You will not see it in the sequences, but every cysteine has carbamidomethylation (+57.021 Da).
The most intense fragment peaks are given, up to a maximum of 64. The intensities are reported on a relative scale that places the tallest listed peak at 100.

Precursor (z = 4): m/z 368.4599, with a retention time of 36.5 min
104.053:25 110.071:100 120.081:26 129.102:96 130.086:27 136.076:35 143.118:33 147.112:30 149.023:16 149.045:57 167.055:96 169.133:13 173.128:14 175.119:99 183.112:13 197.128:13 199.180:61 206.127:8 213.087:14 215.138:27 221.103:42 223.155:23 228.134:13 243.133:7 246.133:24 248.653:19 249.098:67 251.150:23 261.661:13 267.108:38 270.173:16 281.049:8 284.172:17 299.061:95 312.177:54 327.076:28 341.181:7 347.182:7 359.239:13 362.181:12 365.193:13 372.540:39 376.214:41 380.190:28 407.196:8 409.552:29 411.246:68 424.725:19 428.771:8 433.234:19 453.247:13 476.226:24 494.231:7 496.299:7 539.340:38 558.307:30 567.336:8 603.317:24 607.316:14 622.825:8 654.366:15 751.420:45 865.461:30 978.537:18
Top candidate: LIEHINPDKVHR - 0.99
Modified residues: none
Precursor error: +0.1 ppm
Intensity explained: 54%
Bonds covered: 11 of 11
Taxon: Homo sapiens
Neutral mass: 1469.810 Da
Order taken from the database: none
Fragment ions:
175.12	y_1
312.18	y_2
411.25	y_3
206.13	y_3^2
539.34	y_4
270.17	y_4^2
654.37	y_5
751.42	y_6
376.21	y_6^2
865.46	y_7
433.23	y_7^2
978.54	y_8
558.31	y_9^2
372.54	y_9^3
622.83	y_10^2
453.25	y_11^3
261.66	y_4-NH3^2
424.73	y_7-NH3^2
199.18	a_2
213.09	internal-PD
215.14	internal-IE-CO
223.16	internal-HI-CO
228.13	internal-IN
243.13	internal-IE
249.10	internal-EH-H2O
251.15	internal-HI
267.11	internal-EH
341.18	internal-PDK
362.18	internal-IEH-H2O
365.19	internal-HIN
380.19	internal-IEH
494.23	internal-EHIN
110.07	immonium H

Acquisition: Taxonomy: Homo sapiens. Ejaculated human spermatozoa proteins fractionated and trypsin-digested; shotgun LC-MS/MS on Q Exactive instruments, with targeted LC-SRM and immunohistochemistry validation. The sample: material: ejaculated spermatozoa. Enzymatic digestion was performed using trypsin. Ion dissociation was performed by HCD.